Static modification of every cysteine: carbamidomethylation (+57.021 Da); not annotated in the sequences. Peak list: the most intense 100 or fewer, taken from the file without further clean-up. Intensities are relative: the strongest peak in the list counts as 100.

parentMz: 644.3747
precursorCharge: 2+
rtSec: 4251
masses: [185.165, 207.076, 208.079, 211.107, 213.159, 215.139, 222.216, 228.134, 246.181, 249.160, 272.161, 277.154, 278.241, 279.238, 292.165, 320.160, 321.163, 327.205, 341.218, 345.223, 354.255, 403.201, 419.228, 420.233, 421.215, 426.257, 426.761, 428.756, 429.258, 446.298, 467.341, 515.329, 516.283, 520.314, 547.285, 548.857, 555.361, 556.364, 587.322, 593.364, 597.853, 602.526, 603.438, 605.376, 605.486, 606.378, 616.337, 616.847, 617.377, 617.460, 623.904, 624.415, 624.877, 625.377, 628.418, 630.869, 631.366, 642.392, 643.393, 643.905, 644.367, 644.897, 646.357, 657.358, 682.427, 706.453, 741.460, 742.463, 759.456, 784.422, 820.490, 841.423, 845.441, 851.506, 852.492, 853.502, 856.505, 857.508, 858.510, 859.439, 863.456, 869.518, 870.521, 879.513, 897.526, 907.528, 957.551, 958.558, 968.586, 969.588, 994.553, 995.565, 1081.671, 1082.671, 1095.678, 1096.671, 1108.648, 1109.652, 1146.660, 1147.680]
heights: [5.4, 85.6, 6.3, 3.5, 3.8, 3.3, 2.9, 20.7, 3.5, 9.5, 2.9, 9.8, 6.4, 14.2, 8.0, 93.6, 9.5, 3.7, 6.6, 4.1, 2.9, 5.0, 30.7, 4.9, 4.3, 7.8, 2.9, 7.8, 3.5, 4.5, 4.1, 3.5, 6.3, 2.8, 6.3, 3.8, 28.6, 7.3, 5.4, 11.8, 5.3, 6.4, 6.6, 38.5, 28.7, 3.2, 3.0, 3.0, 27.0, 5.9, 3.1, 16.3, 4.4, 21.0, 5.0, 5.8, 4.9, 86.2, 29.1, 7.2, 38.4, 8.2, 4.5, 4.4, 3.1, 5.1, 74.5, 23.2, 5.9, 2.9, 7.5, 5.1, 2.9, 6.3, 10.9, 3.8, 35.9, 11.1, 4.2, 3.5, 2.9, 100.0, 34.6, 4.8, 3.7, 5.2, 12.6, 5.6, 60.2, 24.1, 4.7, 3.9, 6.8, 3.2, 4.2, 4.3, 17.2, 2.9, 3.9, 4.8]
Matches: {"(carb)-YIVQVSPLGIR": 0.99}
Chemical formula: C59H98N16O16
Theoretical neutral mass: 1286.7347 Da
Share of listed intensity explained: 60%
Bonds covered: 7 of 10
Order not fixed by the main ion series: P7-L8, G9-R11
Fragment annotation:
345.223 → y3+
555.361 → y5+
642.392 → y6+
741.460 → y7+
869.518 → y8+
968.586 → y9+
1081.671 → y10+
207.076 → b1+
320.160 → b2+
419.228 → b3+
547.285 → b4+
646.357 → b5+
851.506 → y8-H2O+
852.492 → y8-NH3+
426.257 → y8-H2O++
292.165 → a2+
185.165 → int. IV-CO
213.159 → int. IV
228.134 → int. VQ
341.218 → int. IVQ
208.079 → b1+ isotope
321.163 → b2+ isotope
420.233 → b3+ isotope
426.761 → y8-H2O++ isotope
556.364 → y5+ isotope
643.393 → y6+ isotope
742.463 → y7+ isotope
853.502 → y8-NH3+ isotope
870.521 → y8+ isotope
969.588 → y9+ isotope
1082.671 → y10+ isotope

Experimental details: The sample derives from Homo sapiens. The study examines how HER2-positive BT-474 breast cancer cells respond to the kinase inhibitor lapatinib and how kinome reprogramming and signalling rewiring arise in an established lapatinib-resistant cell line model. Proteome, kinome and phosphoproteome were profiled by mass spectrometry in three biological replicates. Digested with trypsin. Ion dissociation was performed by HCD.